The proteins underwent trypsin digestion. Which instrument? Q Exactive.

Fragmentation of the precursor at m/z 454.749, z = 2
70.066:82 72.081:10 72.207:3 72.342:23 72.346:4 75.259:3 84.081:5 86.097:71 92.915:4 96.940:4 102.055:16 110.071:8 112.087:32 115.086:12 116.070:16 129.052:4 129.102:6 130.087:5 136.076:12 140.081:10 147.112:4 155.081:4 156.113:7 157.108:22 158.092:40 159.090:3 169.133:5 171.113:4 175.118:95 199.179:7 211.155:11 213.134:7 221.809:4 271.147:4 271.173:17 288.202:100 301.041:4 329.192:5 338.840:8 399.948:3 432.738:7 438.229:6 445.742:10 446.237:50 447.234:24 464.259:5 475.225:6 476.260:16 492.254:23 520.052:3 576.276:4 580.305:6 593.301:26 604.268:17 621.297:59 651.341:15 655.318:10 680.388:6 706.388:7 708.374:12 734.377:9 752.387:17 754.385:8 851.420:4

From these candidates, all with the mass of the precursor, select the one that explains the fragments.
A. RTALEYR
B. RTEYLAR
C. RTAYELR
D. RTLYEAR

C, namely RTAYELR. b and y ions with a match: 6 for A, 4 for B, 9 for C and 4 for D.

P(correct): 0.99
Peak assignments: y1 at 175.118 | y2 at 288.202 | y4 at 580.305 | y5 at 651.341 | y6 at 752.387 | b3 at 329.192 | b4 at 492.254 | b5 at 621.297 | b6 at 734.377 | y1-18 at 157.108 | y1-17 at 158.092 | y2-17 at 271.173 | b4-17 at 475.225 | b5-17 at 604.268 | a4 at 464.259 | a5 at 593.301 | a6 at 706.388 | precursor-18(2+) at 445.742 | precursor-17(2+) at 446.237 | Imm-L/I at 86.097 | Imm-E at 102.055 | Imm-R-17 at 112.087 | Imm-Y at 136.076